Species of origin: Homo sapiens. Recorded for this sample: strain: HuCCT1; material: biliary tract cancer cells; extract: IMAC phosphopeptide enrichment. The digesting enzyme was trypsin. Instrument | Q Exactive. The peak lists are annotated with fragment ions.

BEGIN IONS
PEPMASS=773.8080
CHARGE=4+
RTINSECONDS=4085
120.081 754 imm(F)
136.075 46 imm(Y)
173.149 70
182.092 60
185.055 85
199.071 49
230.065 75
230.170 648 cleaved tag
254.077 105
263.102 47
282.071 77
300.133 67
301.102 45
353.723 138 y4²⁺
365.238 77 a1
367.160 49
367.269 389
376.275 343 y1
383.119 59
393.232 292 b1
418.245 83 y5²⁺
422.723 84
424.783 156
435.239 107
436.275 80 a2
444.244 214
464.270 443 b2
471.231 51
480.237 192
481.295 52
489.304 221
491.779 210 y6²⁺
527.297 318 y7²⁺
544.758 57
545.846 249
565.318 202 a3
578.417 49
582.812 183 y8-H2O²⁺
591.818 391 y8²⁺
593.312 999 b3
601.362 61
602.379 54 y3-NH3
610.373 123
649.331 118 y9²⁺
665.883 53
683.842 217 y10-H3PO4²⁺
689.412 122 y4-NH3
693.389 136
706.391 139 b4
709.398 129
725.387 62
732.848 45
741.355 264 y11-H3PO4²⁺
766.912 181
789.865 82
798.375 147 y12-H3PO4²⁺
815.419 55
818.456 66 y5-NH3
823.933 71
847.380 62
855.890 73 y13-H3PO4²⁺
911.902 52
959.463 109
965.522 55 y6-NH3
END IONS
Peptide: (+229.16)-YAEIS(+79.97)S(+79.97)DEDNDS(+79.97)DEAFESSRK(+229.16)
Confidence in the match: 0.95
Chemical formula: C113[13C]8H187N28[15N]2O58P3 | Error: +0.0 ppm | Matched intensity: 63% | Source protein: Nipped-B-like protein (NIPBL, Q6KC79) | Protein positions: 1085-1105 | Protein's organism: Homo sapiens | Measured neutral mass: 3091.203 Da | Stretches of unproven order: S5-S12, S18-R20